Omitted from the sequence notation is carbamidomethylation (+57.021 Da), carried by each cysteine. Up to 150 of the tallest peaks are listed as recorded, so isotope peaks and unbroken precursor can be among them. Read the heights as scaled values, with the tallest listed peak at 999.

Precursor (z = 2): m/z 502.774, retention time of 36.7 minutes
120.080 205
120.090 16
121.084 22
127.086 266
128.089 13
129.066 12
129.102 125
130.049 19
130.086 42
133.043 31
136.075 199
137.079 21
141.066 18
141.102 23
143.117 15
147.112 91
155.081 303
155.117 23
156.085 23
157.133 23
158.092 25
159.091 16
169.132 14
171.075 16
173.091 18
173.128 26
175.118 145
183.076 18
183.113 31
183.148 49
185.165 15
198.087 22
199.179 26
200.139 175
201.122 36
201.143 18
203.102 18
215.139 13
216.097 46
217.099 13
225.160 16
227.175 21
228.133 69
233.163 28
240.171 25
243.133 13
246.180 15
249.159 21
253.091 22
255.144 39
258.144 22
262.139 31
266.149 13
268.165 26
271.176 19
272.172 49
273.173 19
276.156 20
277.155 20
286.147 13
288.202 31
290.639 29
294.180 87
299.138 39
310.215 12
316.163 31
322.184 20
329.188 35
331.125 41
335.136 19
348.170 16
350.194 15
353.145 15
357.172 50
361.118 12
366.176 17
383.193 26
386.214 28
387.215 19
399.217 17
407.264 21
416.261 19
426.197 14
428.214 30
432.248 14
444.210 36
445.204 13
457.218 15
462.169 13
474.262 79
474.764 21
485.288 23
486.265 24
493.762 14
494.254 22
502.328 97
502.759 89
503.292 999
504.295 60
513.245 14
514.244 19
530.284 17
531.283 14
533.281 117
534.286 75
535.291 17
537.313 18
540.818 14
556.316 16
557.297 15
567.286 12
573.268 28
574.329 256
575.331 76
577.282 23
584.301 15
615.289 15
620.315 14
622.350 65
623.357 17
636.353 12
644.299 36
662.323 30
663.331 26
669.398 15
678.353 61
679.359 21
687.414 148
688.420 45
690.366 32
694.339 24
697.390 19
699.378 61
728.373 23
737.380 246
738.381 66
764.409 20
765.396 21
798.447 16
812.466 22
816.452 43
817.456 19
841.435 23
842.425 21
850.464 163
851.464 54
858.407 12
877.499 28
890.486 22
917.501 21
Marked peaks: y1 +K at 147.112; y2 +F at 294.180; y3 +I at 407.264; y5 +SQ at 622.350; y6 +D at 737.380; y7 +I at 850.464; y8^2 +P at 474.262; b2 +GP at 155.081; b3 +I at 268.165; b4 +D at 383.193; y1-H2O at 129.102; y1-NH3 at 130.086; y2-NH3 at 277.155; b7-NH3 at 694.339; a2 at 127.086; a3 at 240.171; precursor-H2O^2 at 493.762; precursor-NH3^2 at 494.254; int. DSQ at 331.125; int. IDSQ at 444.210; immonium F at 120.080; immonium F iso1 at 121.084; a2 iso1 at 128.089; b2 iso1 at 156.085; y8^2 iso1 at 474.764; y5 iso1 at 623.357; y6 iso1 at 738.381; y7 iso1 at 851.464
Putative IDs:
1) GPIDSQIFK (confidence 0.99)
Mods: none
Molecular formula: C46H73N11O14
Calculated mass: 1003.5338 Da
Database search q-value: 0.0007
Species: Caenorhabditis elegans
Measured neutral mass: 1003.533 Da
Residues whose order the peaks leave open: S5-Q6

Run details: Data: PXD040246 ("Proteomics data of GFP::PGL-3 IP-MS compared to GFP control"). The material is from Caenorhabditis elegans. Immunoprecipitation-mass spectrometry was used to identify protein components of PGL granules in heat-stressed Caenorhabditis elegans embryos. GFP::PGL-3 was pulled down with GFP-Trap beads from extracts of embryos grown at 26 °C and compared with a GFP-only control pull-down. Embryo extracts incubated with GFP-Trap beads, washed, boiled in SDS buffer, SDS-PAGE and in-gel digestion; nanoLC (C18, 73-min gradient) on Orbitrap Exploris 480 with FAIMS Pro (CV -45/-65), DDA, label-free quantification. The sample: material: embryos; treatment: heat stress (26 °C); extract: GFP-Trap immunoprecipitation. Protein digestion was performed with trypsin. Mass spectrometer Orbitrap Exploris 480, fragmentation HCD.